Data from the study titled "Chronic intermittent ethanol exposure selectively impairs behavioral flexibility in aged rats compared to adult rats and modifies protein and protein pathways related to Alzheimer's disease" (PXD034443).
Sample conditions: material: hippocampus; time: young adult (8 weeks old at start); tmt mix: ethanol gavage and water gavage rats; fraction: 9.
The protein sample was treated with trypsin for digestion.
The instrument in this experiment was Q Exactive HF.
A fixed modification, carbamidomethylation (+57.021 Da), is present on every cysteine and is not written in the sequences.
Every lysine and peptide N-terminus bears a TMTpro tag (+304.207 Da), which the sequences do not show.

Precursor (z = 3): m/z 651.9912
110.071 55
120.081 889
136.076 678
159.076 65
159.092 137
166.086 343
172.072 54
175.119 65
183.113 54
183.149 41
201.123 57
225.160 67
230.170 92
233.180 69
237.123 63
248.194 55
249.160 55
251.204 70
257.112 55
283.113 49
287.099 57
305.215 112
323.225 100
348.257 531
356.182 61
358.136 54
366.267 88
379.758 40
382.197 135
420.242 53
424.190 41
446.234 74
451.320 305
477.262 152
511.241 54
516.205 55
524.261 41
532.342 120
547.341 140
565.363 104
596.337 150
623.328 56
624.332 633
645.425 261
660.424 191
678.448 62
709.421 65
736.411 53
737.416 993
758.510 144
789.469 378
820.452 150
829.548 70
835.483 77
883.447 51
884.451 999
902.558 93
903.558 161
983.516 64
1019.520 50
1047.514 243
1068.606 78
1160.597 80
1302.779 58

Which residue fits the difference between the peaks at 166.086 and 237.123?
Spacing 71.037 -> alanine (A), residue mass 71.037.

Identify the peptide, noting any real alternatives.
DGFLM(ox)YLLSADGNAF
P(correct): 0.99

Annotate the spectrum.
b5 (884.45) | b4 (737.42) | Imm-F (120.08) | Imm-Y (136.08) | b3 (624.33) | y1 (166.09) | b6 (1047.51) | b2 (477.26) | a3 (596.34) | b5-CH4SO (820.45) | intact tag (305.22) | b7 (1160.60) | a4 (709.42) | internal SA (159.08) | b6-CH4SO (983.52) | y2 (237.12) | internal LS (201.12) | internal DGN (287.10) | internal GN (172.07) | internal LS-H2O (183.11) | internal ADGN (358.14) | b1 (420.24) | a6 (1019.52) | internal LM(ox)Y (424.19)

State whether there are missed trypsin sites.
Missed cleavages: none.

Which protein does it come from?
1-phosphatidylinositol 4,5-bisphosphate phosphodiesterase delta-1 (Plcd1, P10688), residues 273 to 287.

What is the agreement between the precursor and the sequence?
Referenced to the computed m/z of 651.9911, the error is +0.2 ppm.

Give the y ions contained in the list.
y1 and y2.